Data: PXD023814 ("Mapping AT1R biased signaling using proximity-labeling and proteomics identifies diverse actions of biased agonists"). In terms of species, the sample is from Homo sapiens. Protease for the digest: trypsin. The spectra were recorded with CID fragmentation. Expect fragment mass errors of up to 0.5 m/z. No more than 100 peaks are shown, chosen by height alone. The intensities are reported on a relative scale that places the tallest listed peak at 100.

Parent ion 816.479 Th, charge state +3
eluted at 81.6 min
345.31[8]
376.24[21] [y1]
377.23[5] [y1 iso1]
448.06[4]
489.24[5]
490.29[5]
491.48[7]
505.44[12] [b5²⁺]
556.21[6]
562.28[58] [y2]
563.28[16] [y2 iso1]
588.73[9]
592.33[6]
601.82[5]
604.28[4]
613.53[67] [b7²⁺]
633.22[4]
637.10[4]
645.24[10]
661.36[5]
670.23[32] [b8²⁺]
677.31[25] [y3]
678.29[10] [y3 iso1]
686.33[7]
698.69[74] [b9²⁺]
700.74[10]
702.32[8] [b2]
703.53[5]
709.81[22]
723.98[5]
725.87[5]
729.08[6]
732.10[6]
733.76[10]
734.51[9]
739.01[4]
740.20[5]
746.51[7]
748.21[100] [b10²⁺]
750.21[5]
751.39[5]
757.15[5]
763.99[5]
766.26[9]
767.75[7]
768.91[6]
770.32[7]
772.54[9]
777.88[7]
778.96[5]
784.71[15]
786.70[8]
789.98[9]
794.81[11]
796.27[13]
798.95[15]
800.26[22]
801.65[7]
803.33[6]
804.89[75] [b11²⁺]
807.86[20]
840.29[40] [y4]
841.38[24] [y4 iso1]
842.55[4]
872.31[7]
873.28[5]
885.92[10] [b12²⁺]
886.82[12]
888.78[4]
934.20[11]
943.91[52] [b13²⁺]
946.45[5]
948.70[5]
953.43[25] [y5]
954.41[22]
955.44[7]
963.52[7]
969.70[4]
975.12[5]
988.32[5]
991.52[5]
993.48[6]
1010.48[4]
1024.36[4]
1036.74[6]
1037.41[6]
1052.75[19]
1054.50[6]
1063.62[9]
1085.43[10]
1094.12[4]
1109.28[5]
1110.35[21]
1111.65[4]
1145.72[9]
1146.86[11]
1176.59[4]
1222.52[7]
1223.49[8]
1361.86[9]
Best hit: (tmt)-DK(tmt)PPLTDLGVLYDWK(tmt)
Assignment confidence: 99%
Elemental formula: C107[13C]12H186N21[15N]3O30; Matched intensity: 51%; Cleavages seen: 10 of 14; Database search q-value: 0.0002; Organism: Homo sapiens; Observed mass: 2446.415 Da